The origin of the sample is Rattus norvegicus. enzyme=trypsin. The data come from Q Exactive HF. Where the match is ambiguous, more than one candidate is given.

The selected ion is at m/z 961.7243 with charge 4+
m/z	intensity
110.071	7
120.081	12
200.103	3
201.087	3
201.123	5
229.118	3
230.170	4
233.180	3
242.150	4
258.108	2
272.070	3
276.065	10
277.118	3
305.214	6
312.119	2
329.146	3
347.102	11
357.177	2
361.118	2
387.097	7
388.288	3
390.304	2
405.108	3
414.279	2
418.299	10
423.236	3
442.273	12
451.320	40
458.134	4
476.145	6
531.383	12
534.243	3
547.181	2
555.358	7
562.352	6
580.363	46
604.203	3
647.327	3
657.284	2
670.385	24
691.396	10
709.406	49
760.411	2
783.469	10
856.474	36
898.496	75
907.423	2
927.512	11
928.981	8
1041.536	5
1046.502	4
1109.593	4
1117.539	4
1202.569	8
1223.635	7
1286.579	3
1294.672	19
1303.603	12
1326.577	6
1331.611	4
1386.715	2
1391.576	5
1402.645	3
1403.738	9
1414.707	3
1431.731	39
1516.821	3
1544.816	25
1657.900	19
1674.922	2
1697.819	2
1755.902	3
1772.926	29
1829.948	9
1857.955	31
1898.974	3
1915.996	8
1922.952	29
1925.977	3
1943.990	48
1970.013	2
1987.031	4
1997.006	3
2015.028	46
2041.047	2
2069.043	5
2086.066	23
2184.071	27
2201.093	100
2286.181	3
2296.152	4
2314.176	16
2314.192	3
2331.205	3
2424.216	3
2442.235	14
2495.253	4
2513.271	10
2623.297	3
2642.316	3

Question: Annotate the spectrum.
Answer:
- 451.32: y1 +K(+304.21)
- 580.36: y2 +E
- 709.41: y3 +E
- 856.47: y4 +F
- 927.51: y5 +A
- 1202.57: y7 +C(+57.02)D
- 1331.61: y8 +E
- 1402.65: y9 +A
- 442.27: b1 +(+304.21)-H
- 555.36: b2 +I
- 670.39: b3 +D
- 783.47: b4 +I
- 898.50: b5 +D
- 1109.59: b7 +PN
- 1223.64: b8 +N
- 1294.67: b9 +A
- 1431.73: b10 +H
- 1544.82: b11 +I
- 1657.90: b12 +L
- 1772.93: b13 +D
- 1829.95: b14 +G
- 1943.99: b15 +N
- 2015.03: b16 +A
- 2086.07: b17 +A
- 2201.09: b18 +D
- 2314.18: b19 +L
- 2442.24: b20 +Q
- 2513.27: b21 +A
- 2642.32: b22 +E
- 562.35: y2-H2O
- 691.40: y3-H2O
- 1414.71: b10-NH3
- 1755.90: b13-NH3
- 1925.98: b15-H2O
- 1997.01: b16-H2O
- 2069.04: b17-NH3
- 2184.07: b18-NH3
- 2296.15: b19-H2O
- 2424.22: b20-H2O
- 2495.25: b21-H2O
- 414.28: a1
- 1403.74: a10
- 1516.82: a11
- 1916.00: a15
- 1987.03: a16
- 2286.18: a19
- 200.10: int(QA)
- 201.09: int(AE)
- 201.12: int(ID-CO)
- 229.12: int(ID)
- 242.15: int(LQ)
- 258.11: int(AAD)
- 276.07: int(C(+57.02)D)
- 277.12: int(FE)
- 329.15: int(QAE)
- 347.10: int(C(+57.02)DA)
- 357.18: int(DLQ)
- 361.12: int(AEC(+57.02))
- 387.10: int(EC(+57.02)D-H2O)
- 405.11: int(EC(+57.02)D)
- 476.15: int(AEC(+57.02)D)
- 534.24: int(PNNAH)
- 647.33: int(PNNAHI)
- 110.07: imm. H
- 120.08: imm. F
- 305.21: cleaved tag

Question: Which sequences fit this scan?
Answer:
* (+304.21)-HIDIDPNNAHILDGNAADLQAEC(+57.02)DAFEEK(+304.21) | confident

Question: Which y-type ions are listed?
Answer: y1, y2, y3, y4, y5, y7, y8 and y9.

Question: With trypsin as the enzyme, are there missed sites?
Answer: No missed cleavages.